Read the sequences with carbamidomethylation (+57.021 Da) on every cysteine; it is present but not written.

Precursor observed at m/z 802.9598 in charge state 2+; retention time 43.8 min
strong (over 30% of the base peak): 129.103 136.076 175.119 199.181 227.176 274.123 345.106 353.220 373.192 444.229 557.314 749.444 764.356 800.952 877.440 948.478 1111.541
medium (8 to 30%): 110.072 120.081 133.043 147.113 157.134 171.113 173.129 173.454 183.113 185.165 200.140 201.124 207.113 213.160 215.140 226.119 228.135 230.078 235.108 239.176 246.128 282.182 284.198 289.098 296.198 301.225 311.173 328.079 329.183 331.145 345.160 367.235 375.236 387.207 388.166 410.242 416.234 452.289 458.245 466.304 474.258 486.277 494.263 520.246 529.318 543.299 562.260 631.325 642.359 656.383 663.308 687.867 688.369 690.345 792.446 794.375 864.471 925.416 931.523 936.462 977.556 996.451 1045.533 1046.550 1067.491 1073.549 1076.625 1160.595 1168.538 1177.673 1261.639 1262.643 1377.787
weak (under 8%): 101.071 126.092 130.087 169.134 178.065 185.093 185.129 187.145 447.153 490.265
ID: QVTVTVIDPVGLHAR
Confidence in the match: 90%
Close rivals: none
Modified residues: none
Molecular formula: C71H121N21O21
Precursor error: +0.3 ppm
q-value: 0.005
Precursor neutral mass: 1603.905 Da
Order taken from the database: Q1-V2, P9-A14
Interpreted peaks: 101.07 [a1]; 110.07 [immonium H]; 175.12 [y1]; 200.14 [a2]; 228.14 [b2]; 311.17 [b3-H2O]; 329.18 [b3]; 410.24 [b4-H2O]; 749.44 [y7]; 864.47 [y8]; 977.56 [y9]; 1076.63 [y10]; 1177.67 [y11]; 1377.79 [y13]

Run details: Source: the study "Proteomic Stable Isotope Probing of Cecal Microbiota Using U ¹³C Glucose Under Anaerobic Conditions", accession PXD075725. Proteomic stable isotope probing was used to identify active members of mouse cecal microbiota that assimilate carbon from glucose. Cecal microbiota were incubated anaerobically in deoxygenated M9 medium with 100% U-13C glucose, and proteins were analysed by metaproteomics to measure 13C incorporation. Conditions of this sample: organism: mouse cecal microbiota; treatment: 100% U-13C glucose labelling; medium: deoxygenated M9 medium with 0.3 g/L sodium thioglycolate; setting: anaerobic incubation. The proteins underwent trypsin digestion. Instrument: Orbitrap Fusion Lumos, HCD.